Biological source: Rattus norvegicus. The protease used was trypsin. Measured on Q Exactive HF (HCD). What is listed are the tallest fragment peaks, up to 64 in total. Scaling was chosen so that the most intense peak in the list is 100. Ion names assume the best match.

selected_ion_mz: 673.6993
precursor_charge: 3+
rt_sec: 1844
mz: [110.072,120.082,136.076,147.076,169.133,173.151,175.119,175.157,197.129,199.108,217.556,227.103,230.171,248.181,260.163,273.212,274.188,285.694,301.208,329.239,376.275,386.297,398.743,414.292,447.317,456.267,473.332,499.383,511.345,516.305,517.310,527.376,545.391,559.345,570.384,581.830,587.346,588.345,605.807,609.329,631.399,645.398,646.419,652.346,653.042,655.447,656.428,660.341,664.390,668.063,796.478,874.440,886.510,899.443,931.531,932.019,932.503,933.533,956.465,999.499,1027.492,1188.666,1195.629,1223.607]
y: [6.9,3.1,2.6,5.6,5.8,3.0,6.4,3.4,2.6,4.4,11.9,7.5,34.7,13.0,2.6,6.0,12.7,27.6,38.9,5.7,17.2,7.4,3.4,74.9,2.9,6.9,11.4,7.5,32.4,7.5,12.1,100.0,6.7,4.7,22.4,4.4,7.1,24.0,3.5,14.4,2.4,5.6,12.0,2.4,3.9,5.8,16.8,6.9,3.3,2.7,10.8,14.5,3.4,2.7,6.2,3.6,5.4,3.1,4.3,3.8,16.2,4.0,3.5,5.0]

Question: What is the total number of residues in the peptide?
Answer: Residue count: 16.

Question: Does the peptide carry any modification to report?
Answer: Yes. To be listed: a TMT 6/10/11-plex tag on the N-terminus and a TMT 6/10/11-plex tag on K16.

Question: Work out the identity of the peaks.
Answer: whole tag = 230.171, y3 2+ = 285.694, y1 = 376.275, y5 2+ = 398.743, b2 = 456.267, y2 = 473.332, y3 = 570.384, y5 = 796.478, b7 = 899.443, b8 = 956.465, a9 = 999.499, b9 = 1027.492, b11 = 1223.607

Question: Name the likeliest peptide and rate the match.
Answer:
1. (tmt)-PEPSSGDGAPVPEPPK(tmt) (secure, 99%)

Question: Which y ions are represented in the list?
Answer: y1, y2, y3 and y5.